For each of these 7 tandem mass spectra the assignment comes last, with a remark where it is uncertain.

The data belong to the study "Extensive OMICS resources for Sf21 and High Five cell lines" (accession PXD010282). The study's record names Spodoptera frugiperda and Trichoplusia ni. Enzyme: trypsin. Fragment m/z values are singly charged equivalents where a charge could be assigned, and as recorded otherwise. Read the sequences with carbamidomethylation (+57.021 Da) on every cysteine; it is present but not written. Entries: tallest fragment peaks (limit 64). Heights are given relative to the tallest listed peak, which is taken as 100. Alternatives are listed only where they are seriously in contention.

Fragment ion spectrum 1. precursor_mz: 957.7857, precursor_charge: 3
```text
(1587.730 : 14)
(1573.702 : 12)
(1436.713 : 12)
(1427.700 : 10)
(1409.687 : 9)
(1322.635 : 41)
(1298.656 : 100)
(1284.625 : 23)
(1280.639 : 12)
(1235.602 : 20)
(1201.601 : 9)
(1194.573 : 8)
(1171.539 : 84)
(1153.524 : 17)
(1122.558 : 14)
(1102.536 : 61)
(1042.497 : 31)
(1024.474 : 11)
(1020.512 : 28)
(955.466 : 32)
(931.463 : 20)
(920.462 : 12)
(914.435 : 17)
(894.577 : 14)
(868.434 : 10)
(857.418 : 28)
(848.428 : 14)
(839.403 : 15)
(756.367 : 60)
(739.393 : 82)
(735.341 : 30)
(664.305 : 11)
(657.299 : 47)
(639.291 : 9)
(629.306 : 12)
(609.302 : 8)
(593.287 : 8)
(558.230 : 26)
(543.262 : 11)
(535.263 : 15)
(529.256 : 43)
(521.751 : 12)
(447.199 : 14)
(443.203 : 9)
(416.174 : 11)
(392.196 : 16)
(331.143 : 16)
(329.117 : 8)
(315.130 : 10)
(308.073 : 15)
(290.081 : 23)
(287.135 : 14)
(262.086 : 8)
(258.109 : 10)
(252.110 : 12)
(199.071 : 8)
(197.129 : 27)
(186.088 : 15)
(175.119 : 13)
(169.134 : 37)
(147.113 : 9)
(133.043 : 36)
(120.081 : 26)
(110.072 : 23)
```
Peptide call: FSAHDVVTGQEICEPVFSEPIHNMK
Estimated probability: 99%
Alternative assignments: nothing close
PTMs: only the fixed ones | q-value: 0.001 | Observed mass: 2870.335 Da
Ion assignments: 110.072 (imm(H)); 120.081 (imm(F)); 133.043 (imm(C(cam))); 147.113 (y1); 169.134 (internal PV-CO); 186.088 (internal GQ); 197.129 (internal PV); 252.110 (internal HN); 258.109 (internal QE); 262.086 (internal CE-CO); 287.135 (internal TGQ); 290.081 (internal CE); 315.130 (internal GQE); 392.196 (y3); 443.203 (b4); 521.751 (b10++); 529.256 (y4); 543.262 (y9-NH3++); 558.230 (b5); 593.287 (internal PIHNM); 629.306 (a6); 639.291 (b6-H2O); 657.299 (b6); 739.393 (y6); 756.367 (b7); 839.403 (b8-H2O); 857.418 (b8); 868.434 (y7); 914.435 (b9); 955.466 (y8); 1042.497 (b10); 1102.536 (y9); 1153.524 (b11-H2O); 1171.539 (b11); 1201.601 (y10); 1280.639 (y11-H2O); 1284.625 (b12); 1298.656 (y11); 1409.687 (y12-H2O); 1427.700 (y12); 1573.702 (b14); 1587.730 (y13)

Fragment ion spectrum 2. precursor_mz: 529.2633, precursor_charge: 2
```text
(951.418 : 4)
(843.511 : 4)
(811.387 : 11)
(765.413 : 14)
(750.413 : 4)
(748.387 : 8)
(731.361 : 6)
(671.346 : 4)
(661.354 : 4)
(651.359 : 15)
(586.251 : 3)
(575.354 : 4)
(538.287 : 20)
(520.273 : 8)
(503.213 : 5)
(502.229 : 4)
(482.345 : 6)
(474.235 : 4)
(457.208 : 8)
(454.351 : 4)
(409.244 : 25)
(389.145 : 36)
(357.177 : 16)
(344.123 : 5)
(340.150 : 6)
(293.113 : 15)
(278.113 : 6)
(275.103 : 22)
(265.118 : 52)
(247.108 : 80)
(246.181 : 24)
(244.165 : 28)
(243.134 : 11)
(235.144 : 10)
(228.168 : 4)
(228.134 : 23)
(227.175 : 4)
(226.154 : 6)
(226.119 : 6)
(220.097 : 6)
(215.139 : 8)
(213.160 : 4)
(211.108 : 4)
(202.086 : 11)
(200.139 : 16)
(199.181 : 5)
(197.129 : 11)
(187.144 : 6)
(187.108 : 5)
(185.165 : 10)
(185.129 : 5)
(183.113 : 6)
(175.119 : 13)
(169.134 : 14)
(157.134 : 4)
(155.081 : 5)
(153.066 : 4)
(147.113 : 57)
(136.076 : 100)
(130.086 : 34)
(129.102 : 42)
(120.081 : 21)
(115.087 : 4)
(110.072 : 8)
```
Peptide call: EYNLEYVK
Estimated probability: 98%
Alternative assignments: nothing close
PTMs: none | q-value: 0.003 | Protein match: NAD-dependent protein deacetylase sirtuin-2-like (LOC118275571, A0A2H1VNG0) | Organism: Spodoptera frugiperda | Observed mass: 1056.512 Da
Ion assignments: 129.102 (y1-H2O); 130.086 (y1-NH3); 136.076 (imm(Y)); 147.113 (y1); 200.139 (internal NL-CO); 215.139 (internal LE-CO); 228.134 (internal NL); 243.134 (internal LE); 246.181 (y2); 265.118 (a2); 275.103 (b2-H2O); 278.113 (internal YN); 293.113 (b2); 357.177 (internal NLE); 389.145 (b3-H2O); 409.244 (y3); 502.229 (b4-H2O); 503.213 (b4-NH3); 520.273 (y4-H2O); 538.287 (y4); 748.387 (y6-NH3); 765.413 (y6)

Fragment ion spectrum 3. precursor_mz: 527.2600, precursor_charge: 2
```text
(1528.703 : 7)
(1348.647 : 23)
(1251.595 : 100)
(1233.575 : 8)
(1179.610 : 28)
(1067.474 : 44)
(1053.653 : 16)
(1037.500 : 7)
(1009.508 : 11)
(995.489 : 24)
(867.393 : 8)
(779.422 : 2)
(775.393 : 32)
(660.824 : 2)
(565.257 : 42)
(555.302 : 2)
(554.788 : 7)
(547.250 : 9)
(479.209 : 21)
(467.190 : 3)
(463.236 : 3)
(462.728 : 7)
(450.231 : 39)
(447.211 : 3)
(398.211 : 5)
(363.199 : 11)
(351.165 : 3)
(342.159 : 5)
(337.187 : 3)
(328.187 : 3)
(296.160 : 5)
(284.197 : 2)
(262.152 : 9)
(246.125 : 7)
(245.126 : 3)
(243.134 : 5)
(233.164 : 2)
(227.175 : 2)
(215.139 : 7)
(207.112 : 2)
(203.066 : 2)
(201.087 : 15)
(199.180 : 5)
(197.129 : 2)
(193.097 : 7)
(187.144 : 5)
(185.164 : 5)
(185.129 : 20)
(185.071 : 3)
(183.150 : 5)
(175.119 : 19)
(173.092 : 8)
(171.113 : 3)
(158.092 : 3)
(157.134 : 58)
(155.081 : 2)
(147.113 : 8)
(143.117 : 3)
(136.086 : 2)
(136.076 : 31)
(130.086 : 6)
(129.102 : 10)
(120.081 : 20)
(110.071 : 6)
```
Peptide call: unassigned
Observed mass: 1052.505 Da

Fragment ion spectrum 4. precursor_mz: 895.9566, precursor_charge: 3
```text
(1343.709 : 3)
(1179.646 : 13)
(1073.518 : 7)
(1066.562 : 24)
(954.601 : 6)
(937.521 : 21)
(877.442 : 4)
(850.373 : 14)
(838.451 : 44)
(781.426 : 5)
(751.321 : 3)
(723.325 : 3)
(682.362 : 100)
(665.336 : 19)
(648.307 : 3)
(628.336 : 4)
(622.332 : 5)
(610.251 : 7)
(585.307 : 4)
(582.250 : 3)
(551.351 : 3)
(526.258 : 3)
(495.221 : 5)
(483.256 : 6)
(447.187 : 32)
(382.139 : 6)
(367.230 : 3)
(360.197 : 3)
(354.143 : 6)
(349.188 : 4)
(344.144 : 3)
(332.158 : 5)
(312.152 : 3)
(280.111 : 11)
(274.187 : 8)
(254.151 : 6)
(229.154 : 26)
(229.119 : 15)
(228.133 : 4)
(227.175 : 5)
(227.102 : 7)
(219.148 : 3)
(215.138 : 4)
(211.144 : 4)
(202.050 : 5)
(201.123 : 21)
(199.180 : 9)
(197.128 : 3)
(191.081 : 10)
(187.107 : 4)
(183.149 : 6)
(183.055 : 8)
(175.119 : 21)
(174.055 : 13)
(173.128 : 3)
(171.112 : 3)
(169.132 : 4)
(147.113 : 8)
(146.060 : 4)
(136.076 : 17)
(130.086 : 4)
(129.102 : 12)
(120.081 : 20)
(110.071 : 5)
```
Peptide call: no confident match
Observed mass: 2684.848 Da

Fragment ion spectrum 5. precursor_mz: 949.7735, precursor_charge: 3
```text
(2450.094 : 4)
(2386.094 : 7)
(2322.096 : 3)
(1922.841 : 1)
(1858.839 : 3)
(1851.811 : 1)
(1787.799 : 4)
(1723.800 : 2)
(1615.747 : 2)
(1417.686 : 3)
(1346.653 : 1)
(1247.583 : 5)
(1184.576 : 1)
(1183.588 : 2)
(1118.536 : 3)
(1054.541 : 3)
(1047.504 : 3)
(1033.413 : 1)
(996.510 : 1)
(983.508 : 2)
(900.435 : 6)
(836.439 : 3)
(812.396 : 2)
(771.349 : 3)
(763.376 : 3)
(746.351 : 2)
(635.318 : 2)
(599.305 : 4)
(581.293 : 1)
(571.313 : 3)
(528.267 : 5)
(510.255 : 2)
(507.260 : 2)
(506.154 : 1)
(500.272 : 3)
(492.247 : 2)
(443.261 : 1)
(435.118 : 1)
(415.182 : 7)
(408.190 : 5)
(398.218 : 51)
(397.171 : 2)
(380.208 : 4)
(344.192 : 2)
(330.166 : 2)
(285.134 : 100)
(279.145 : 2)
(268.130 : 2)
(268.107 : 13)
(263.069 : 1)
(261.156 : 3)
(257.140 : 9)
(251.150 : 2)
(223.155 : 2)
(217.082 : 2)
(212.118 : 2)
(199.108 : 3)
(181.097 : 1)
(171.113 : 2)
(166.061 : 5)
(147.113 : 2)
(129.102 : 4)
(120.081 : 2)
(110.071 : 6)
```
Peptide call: FHIPTSELAGDM(ox)DAVEAFHQQVM(ox)NK
Estimated probability: 99%
Alternative assignments: nothing close
PTMs: oxidation on M12 and oxidation on M23 | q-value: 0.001 | Observed mass: 2846.299 Da
Ion assignments: 110.071 (imm(H)); 120.081 (imm(F)); 129.102 (y1-H2O); 147.113 (y1); 171.113 (internal AV); 181.097 (internal PT-H2O); 199.108 (internal PT); 217.082 (internal SE); 223.155 (internal HI-CO); 251.150 (internal HI); 257.140 (a2); 261.156 (y2); 263.069 (internal DM(ox)); 285.134 (b2); 330.166 (internal SEL); 344.192 (y3-CH4SO); 380.208 (b3-H2O); 398.218 (b3); 408.190 (y3); 415.182 (internal PTSE); 435.118 (internal GDM(ox)D); 443.261 (y4-CH4SO); 507.260 (y4); 528.267 (internal PTSEL); 599.305 (internal PTSELA); 635.318 (y5); 746.351 (y6-NH3); 763.376 (y6); 812.396 (b7); 836.439 (y7-CH4SO); 900.435 (y7); 983.508 (y8-CH4SO); 996.510 (b9); 1047.504 (y8); 1054.541 (y9-CH4SO); 1118.536 (y9); 1183.588 (y10-CH4SO); 1247.583 (y10); 1346.653 (y11); 1417.686 (y12); 1615.747 (y14-CH4SO); 1787.799 (y16-CH4SO); 1851.811 (y16); 1858.839 (y17-CH4SO); 1922.841 (y17); 2386.094 (y22-CH4SO); 2450.094 (y22)

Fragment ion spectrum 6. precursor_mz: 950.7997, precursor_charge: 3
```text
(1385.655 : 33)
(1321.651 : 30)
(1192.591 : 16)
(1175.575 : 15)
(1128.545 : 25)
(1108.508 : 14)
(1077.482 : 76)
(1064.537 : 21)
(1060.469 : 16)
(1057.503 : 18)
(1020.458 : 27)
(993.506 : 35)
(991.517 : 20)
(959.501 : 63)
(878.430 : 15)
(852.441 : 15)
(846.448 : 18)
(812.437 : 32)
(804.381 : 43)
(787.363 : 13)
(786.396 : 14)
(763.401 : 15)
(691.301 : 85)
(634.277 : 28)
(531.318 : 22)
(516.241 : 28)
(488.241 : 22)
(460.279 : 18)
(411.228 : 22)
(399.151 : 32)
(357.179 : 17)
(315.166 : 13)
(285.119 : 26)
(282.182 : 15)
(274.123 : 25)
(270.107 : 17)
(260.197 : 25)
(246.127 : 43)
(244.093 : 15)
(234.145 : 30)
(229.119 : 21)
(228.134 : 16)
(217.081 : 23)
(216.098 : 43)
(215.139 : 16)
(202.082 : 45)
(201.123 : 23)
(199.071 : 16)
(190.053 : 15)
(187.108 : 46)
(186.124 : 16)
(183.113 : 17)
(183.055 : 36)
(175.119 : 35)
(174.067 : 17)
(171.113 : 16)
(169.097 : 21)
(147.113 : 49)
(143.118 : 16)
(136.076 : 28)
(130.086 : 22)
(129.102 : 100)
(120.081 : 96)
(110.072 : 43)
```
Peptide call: CLKPALEFLDTDVTGIGSELGGNNDSK
Estimated probability: 90%
Alternative assignments: nothing close
PTMs: only the fixed ones | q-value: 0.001 | Protein match: COP9 signalosome complex subunit 3 (LOC118263240, A0A2H1VGU3) | Organism: Spodoptera frugiperda | Observed mass: 2849.377 Da
Ion assignments: 120.081 (imm(F)); 129.102 (y1-H2O); 130.086 (y1-NH3); 147.113 (y1); 228.134 (internal GIG); 234.145 (y2); 246.127 (a2); 274.123 (b2); 282.182 (internal PAL); 315.166 (internal GIGS); 357.179 (internal ELGG); 634.277 (y6); 691.301 (y7); 787.363 (y8-NH3); 804.381 (y8); 812.437 (b7); 959.501 (b8); 1020.458 (y10); 1077.482 (y11)

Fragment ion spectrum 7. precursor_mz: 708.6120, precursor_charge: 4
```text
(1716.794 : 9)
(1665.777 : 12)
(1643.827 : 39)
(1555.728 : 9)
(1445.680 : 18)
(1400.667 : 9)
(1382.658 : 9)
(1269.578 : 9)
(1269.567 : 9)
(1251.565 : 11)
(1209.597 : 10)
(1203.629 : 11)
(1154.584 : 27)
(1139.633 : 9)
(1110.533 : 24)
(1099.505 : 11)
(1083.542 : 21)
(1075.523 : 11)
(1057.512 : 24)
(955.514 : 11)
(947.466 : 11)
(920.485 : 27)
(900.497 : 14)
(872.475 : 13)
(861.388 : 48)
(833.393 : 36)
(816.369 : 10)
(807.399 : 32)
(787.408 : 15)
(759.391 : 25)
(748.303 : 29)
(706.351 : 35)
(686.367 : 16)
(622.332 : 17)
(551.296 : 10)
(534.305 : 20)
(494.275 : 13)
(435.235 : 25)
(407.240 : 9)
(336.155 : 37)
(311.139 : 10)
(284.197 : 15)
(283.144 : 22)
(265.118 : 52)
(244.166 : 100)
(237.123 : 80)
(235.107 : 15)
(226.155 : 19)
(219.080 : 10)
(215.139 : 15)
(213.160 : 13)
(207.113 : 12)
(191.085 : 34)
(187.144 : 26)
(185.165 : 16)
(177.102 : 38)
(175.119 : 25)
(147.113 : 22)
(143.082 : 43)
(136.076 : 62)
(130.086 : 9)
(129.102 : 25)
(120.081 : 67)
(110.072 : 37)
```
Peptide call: GFYEHNIITIPSLHVYGETDSTIPK
Estimated probability: 90%
Alternative assignments: nothing close
PTMs: none | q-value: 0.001 | Observed mass: 2830.419 Da
Ion assignments: 110.072 (imm(H)); 120.081 (imm(F)); 129.102 (y1-H2O); 130.086 (y1-NH3); 136.076 (imm(Y)); 147.113 (y1); 177.102 (a2); 226.155 (y2-H2O); 244.166 (y2); 435.235 (internal PSLH); 534.305 (internal PSLHV); 748.303 (b6); 833.393 (a7); 861.388 (b7); 920.485 (y17-H2O++); 947.466 (y9); 1057.512 (b9-H2O); 1075.523 (b9); 1110.533 (y10); 1209.597 (y11); 1643.827 (y15)